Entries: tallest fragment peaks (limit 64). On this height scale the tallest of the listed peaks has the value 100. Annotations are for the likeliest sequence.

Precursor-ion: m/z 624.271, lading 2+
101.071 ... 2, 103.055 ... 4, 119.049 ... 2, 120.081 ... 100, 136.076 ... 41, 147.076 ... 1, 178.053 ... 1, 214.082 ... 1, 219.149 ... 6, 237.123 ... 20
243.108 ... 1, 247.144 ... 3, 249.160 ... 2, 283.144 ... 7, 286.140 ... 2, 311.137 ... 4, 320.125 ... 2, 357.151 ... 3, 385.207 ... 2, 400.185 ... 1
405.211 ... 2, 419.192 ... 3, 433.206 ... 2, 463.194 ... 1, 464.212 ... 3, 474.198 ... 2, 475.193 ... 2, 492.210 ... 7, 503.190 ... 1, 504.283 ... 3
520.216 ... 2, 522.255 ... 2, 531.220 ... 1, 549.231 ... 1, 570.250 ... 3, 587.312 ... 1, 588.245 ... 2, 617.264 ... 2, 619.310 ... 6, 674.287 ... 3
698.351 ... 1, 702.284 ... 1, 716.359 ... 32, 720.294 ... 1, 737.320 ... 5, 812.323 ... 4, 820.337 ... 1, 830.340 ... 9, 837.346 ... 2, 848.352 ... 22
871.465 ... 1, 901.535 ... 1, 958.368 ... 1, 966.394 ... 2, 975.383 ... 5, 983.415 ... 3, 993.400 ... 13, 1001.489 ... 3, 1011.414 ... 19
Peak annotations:
m/z 237.12: y2 +FA
m/z 400.19: y3 +Y
m/z 492.21: b5
m/z 549.23: b6 +G
m/z 720.29: b9 +GGG
m/z 848.35: b10 +Q
m/z 1011.41: b11 +Y
m/z 214.08: b3-H2O
m/z 311.14: b4-H2O
m/z 474.20: b5-H2O
m/z 531.22: b6-H2O
m/z 588.25: b7-H2O
m/z 702.28: b9-H2O
m/z 830.34: b10-H2O
m/z 993.40: b11-H2O
m/z 147.08: a2
m/z 464.21: a5
m/z 983.42: a11
m/z 243.11: int. GGQ
m/z 101.07: immonium Q
m/z 120.08: immonium F
m/z 136.08: immonium Y
Best hit: SSGPYGGGGQYFA [0.85]
Share of listed intensity explained: 67%
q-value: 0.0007
Neutral mass: 1246.527 Da
Cleavage: one end was not made by the enzyme
Order not shown by the fragments: S1-Y5, F12-A13

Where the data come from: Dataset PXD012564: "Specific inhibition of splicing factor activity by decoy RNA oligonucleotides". The specimen is from Homo sapiens. Sample conditions: strain: HEK293; material: nuclear extract; extract: biotinylated RNA oligonucleotide pull-down. The sample was digested using trypsin. Instrument = Q Exactive. The software merged each recognised isotope cluster into one peak at charge 1.